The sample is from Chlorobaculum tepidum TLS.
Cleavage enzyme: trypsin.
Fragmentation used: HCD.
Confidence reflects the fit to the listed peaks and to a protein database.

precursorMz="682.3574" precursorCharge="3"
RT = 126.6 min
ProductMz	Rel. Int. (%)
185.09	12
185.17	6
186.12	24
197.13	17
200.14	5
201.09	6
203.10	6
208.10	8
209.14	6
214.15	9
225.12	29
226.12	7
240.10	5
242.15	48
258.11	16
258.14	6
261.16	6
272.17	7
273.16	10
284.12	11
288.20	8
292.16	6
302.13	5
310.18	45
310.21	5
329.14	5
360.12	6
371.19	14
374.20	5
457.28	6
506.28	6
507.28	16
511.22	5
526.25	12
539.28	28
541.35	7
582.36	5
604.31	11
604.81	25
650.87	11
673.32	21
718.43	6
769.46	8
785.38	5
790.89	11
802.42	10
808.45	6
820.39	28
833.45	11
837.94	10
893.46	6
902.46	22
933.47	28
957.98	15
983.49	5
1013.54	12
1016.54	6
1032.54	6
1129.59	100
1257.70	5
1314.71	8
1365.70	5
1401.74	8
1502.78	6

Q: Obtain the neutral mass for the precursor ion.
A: Mass (neutral) 2044.050 Da, computed as (m/z − 1.00728) × 3.

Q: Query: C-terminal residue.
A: K, lysine.

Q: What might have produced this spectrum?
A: LQEATTSGKPVLFFTDYK (99%)

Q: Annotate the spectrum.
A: internal TT-H2O (185.09) | internal GK (186.12) | internal PV (197.13) | internal EA (201.09) | internal TT (203.10) | a(2) (214.15) | b(2)-NH3 (225.12) | internal QE-H2O (240.10) | b(2) (242.15) | internal QE (258.11) | internal LF (261.16) | internal SGK (273.16) | internal EAT-H2O (284.12) | y(2)-H2O (292.16) | internal EAT (302.13) | y(2) (310.18) | internal PVL (310.21) | internal QEA (329.14) | b(3) (371.19) | internal TSGK (374.20) | internal PVLF (457.28) | internal FFTD (511.22) | y(4) (526.25) | y(5) (673.32) | y(14)²⁺ (802.42) | y(6) (820.39) | y(15)²⁺ (837.94) | y(16)-H2O²⁺ (893.46) | y(16)²⁺ (902.46) | y(7) (933.47) | y(17)-NH3²⁺ (957.98) | y(8) (1032.54) | y(9) (1129.59) | y(10) (1257.70) | y(11) (1314.71) | y(12) (1401.74) | y(13) (1502.78)

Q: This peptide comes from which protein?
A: prolyl oligopeptidase (CT1301, Q8KCV9), residues 646 to 663.

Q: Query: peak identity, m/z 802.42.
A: At m/z 802.42 the ion is y(14)²⁺, which denotes the last 14 residues (TTSGKPVLFFTDYK), charge 2+.

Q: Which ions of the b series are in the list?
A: b2 and b3.

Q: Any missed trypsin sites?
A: No missed sites.